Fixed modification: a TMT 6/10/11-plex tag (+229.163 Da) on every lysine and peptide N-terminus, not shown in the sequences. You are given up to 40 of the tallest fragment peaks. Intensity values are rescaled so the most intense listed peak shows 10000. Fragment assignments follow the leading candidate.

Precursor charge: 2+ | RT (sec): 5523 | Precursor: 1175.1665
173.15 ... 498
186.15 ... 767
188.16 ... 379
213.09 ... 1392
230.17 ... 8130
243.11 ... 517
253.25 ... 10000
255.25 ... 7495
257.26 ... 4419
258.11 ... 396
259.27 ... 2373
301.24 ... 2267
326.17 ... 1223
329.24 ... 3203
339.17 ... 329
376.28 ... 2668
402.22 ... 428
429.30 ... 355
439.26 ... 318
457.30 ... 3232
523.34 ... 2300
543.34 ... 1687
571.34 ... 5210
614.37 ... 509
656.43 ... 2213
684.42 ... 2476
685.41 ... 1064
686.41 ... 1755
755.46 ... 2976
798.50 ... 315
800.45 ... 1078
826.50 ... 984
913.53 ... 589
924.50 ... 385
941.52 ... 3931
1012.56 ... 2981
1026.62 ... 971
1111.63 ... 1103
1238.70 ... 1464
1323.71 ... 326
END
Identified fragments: 376.28 is y1; 523.34 is y2; 686.41 is y3; 800.45 is y4; 913.53 is y5; 1026.62 is y6; 1238.70 is y8; 329.24 is b1; 457.30 is b2; 571.34 is b3; 684.42 is b4; 755.46 is b5; 826.50 is b6; 941.52 is b7; 1012.56 is b8; 1111.63 is b9; 1323.71 is b11; 924.50 is b7-NH3; 301.24 is a1; 429.30 is a2; 543.34 is a3; 656.43 is a4; 798.50 is a6; 213.09 is internal PD; 243.11 is internal QN; 258.11 is internal AAD; 326.17 is internal PDL; 439.26 is internal PDLL; 230.17 is tag ion
Suggested sequence: VQNIAADAVPDLLNYFK
Match confidence: near certain
Modifications: only the fixed ones; Chemical formula: C103[13C]8H175N23[15N]2O30; Calculated monoisotopic mass: 2348.3146 Da; Matched intensity: 67%; Cleavages seen: 15 of 16; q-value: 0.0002; Protein: Aminopeptidase (KIW84_051242, A0A9D4WJM1); Location: 666-682; Species: Pisum sativum

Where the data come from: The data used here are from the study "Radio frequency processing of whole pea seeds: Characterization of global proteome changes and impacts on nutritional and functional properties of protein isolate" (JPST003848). The sample material stems from Lathyrus oleraceus subsp. oleraceus. Recorded for this sample: material: seed protein isolate. Protein digestion was performed with trypsin. Source instrument: Q Exactive.